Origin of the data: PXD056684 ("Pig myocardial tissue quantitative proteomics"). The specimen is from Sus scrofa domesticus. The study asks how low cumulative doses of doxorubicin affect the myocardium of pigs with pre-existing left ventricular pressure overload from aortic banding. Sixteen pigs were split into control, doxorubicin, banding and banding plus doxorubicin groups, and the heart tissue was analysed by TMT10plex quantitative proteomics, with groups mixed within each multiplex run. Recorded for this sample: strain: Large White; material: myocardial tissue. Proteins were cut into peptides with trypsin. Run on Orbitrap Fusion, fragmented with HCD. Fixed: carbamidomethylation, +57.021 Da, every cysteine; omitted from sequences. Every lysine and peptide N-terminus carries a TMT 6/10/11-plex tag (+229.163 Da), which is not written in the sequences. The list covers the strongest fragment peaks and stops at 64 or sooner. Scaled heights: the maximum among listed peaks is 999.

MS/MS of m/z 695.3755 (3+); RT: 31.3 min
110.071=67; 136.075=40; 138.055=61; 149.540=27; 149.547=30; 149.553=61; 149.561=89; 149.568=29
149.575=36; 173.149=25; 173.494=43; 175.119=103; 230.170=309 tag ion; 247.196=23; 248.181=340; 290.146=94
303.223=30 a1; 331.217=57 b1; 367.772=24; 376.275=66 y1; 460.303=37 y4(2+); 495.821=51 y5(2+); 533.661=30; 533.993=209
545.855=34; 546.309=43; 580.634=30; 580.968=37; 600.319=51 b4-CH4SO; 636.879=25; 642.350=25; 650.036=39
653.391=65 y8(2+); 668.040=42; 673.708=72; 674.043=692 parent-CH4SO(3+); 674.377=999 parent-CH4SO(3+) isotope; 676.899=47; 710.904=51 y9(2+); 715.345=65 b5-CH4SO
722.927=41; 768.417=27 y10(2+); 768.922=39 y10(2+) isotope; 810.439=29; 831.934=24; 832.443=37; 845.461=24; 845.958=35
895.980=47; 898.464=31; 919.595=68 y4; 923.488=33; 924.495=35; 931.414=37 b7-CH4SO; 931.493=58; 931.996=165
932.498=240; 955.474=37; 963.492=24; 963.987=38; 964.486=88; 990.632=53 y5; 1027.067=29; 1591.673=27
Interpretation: TAM(+15.99)DDSEVAGEKK
Probability: 90%
Mods: oxidation on M3
Chemical formula: C79[13C]12H153N18[15N]3O31S
Bond coverage: 7 of 12